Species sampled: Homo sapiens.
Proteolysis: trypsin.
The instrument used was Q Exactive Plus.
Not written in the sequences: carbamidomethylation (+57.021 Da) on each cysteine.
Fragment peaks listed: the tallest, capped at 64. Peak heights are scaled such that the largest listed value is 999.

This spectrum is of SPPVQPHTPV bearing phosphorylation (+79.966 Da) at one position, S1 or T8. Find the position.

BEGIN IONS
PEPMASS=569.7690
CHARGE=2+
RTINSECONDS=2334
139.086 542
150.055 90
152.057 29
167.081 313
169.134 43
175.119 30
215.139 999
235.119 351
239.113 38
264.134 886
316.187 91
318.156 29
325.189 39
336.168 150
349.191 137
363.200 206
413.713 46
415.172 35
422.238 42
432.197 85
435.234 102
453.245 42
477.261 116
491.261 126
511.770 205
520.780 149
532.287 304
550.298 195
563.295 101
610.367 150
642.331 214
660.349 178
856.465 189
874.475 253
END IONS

It is S1, and not T8, that fits y3 at 316.187, y5 at 550.298 and y8 at 874.475. The modification is assigned to S1: S(ph)PPVQPHTPV.

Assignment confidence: almost certain
Fragment matches:
215.139 → y2
316.187 → y3
453.245 → y4
550.298 → y5
874.475 → y8
435.234 → y4-H2O
532.287 → y5-H2O
660.349 → y6-H2O
856.465 → y8-H2O
477.261 → y9-H2O 2+
167.081 → b2-H3PO4
264.134 → b3-H3PO4
363.200 → b4-H3PO4
491.261 → b5-H3PO4
413.713 → b8-H3PO4 2+
520.780 → precursor-H3PO4 2+
235.119 → internal-PH
239.113 → internal-HT
318.156 → internal-PHT-H2O
325.189 → internal-PVQ
336.168 → internal-PHT
422.238 → internal-PPVQ